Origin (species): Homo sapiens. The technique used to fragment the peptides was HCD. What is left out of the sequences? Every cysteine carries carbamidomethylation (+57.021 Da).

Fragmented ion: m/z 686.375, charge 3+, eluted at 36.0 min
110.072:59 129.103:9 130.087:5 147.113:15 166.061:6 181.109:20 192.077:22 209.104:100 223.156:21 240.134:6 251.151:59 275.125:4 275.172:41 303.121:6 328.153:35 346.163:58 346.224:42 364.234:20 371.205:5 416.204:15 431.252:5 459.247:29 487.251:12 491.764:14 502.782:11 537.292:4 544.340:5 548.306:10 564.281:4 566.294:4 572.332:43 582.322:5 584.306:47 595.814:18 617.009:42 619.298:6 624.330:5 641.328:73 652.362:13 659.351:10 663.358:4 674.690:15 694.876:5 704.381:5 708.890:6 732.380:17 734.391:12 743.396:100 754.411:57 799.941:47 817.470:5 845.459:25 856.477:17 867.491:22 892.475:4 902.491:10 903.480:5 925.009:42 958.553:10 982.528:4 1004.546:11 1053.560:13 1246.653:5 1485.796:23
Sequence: AHHLLPAAGGQHLLGPPDGAK, 0.99
PTMs: none | Molecular formula: C92H145N29O25 | Theoretical neutral mass: 2056.0966 Da | Intensity explained: 81% | Bonds covered: 15 of 20 | Measured neutral mass: 2056.103 Da | Stretches of unproven order: A1-H2, G9-Q11, P17-D18, G19-A20
Fragment annotation: 110.07: Imm-H, 129.10: y(1)-H2O, 130.09: y(1)-NH3, 147.11: y(1), 181.11: a(2), 209.10: b(2), 223.16: int. HL-CO, 240.13: int. PAA, 251.15: int. HL, 275.13: int. HH, 275.17: y(3), 328.15: b(3)-H2O, 346.16: b(3), 364.23: int. HLL, 431.25: a(4), 459.25: b(4), 487.25: y(5), 502.78: y(10)^2, 544.34: a(5), 566.29: y(6)-H2O, 572.33: b(5), 584.31: y(6), 595.81: b(12)^2, 617.01: y(19)^3, 641.33: y(7), 652.36: b(13)^2, 659.35: y(14)^2, 694.88: y(15)^2, 734.39: y(16)-H2O^2, 743.40: y(16)^2, 754.41: y(8), 799.94: y(17)^2, 856.48: y(18)^2, 867.49: y(9), 925.01: y(19)^2, 1004.55: y(10), 1053.56: b(11), 1246.65: y(13), 1485.80: y(16)